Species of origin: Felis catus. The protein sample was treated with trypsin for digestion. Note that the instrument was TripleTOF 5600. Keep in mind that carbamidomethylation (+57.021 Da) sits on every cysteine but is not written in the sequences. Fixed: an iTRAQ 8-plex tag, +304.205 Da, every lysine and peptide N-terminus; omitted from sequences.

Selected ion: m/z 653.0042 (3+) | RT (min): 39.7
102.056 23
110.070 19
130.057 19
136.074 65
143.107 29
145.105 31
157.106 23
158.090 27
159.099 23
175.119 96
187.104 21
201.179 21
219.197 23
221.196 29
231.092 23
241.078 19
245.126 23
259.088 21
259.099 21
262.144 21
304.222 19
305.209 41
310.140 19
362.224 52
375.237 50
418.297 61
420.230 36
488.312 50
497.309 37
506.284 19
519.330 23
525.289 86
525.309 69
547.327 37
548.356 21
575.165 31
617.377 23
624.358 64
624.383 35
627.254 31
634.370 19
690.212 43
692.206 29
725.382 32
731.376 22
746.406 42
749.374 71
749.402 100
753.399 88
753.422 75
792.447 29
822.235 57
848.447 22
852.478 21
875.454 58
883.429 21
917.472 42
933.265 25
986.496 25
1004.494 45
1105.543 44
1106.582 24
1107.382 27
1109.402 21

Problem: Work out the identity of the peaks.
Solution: y1 +R (175.119), y3 +LS (375.237), y4 +L (488.312), y6 +EE (746.406), y7 +E (875.454), y8 +E (1004.494), y9 +T (1105.543), b2 +GY (525.289), b3 +V (624.358), b4 +E (753.399), b5 +V (852.478), y1-NH3 (158.090), y2-NH3 (245.126), y8-H2O (986.496), a2 (497.309), imm(E) (102.056), imm(Y) (136.074)

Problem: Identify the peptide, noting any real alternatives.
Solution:
#1 GYVEVTEEEELLSR 0.99